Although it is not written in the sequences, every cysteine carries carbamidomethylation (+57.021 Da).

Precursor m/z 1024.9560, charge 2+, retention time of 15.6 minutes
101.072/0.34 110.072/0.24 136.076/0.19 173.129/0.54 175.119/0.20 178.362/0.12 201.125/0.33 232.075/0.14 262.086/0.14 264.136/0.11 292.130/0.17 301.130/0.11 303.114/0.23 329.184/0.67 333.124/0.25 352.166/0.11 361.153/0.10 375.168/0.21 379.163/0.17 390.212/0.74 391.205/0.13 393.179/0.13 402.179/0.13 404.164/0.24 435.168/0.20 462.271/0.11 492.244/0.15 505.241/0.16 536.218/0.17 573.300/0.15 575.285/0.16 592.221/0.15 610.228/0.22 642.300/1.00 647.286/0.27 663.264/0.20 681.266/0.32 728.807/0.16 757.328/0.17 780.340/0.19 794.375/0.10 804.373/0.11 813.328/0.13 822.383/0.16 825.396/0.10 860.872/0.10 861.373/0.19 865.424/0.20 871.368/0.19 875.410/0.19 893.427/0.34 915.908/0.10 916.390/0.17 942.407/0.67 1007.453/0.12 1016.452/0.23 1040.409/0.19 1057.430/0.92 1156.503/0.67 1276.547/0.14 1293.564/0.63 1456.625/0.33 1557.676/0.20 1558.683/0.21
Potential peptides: {"SIQYTYHVDANDHDQSR": "high, 99%"}
Molecular formula: C86H125N27O32; Monoisotopic mass: 2047.8984 Da; Precursor error: -0.5 ppm; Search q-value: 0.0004; Protein's organism: Homo sapiens; Specificity: one end was not made by the enzyme
Annotation: y1 = 175.119 | y3 = 390.212 | y4 = 505.241 | y5 = 642.300 | y6 = 757.328 | y7 = 871.368 | y8 = 942.407 | y9 = 1057.430 | y10 = 1156.503 | y11 = 1293.564 | y11++ = 647.286 | y12 = 1456.625 | y12++ = 728.807 | y13 = 1557.676 | y14++ = 860.872 | b2 = 201.125 | b3 = 329.184 | b4 = 492.244 | b7 = 893.427 | y9-NH3 = 1040.409 | y11-NH3 = 1276.547 | y15-H2O++ = 915.908 | y15-NH3++ = 916.390 | b5-H2O = 575.285 | b7-H2O = 875.410 | a2 = 173.129 | a7 = 865.424 | precursor-NH3++ = 1016.452 | int QY-CO = 264.136 | int QY = 292.130 | int YH = 301.130 | int HVD = 352.166 | int QYT-H2O = 375.168 | int QYT = 393.179 | int TYH = 402.179 | Q immonium = 101.072 | H immonium = 110.072 | Y immonium = 136.076 | y14++ M+1 = 861.373 | y13 M+1 = 1558.683

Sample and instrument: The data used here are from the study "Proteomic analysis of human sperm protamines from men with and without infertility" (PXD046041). Sample origin: Homo sapiens. Sample details: material: sperm; extract: acid-extracted protamines, gel bands of protamine 1 and 2. Protease for the digest: trypsin. The spectra were recorded on Orbitrap Fusion Lumos.